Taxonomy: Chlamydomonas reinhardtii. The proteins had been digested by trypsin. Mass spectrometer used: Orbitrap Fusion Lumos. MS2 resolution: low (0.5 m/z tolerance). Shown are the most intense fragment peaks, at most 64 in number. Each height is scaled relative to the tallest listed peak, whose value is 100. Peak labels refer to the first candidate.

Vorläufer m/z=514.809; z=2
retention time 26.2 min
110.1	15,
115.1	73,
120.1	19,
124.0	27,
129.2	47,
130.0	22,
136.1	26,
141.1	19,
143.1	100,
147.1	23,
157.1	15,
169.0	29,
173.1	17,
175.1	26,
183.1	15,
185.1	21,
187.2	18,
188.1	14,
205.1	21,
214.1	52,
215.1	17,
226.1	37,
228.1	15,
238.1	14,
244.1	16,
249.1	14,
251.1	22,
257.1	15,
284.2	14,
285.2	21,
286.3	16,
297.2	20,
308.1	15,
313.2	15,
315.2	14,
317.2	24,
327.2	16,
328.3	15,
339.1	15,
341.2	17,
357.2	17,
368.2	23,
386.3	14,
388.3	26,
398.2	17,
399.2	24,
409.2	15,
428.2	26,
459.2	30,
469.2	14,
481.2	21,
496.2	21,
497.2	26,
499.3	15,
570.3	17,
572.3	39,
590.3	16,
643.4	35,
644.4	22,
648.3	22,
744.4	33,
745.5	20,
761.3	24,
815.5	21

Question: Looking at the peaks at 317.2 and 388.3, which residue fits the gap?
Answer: Difference 71.1, in line with alanine (A) (residue mass 71.0).

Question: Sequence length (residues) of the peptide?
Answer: 12 amino acid residues.

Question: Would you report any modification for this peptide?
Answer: No.

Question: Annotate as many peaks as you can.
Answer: {"147.1": "y1+", "317.2": "y3+", "388.3": "y4+", "459.2": "y5+", "572.3": "y6+", "643.4": "y7+", "744.4": "y8+", "815.5": "y9+", "143.1": "b2+", "214.1": "b3+", "285.2": "b4+", "386.3": "b5+", "570.3": "b7+", "129.2": "y1-H2O+", "368.2": "b5-H2O+", "115.1": "a2+", "257.1": "a4+", "745.5": "y8+ isotope"}

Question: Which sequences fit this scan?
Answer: AAAATALAAAVK
Match probability: 99%

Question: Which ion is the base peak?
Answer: The peak at m/z 143.1 is the ion b2+, which here means the first 2 residues (AA), charge 1+.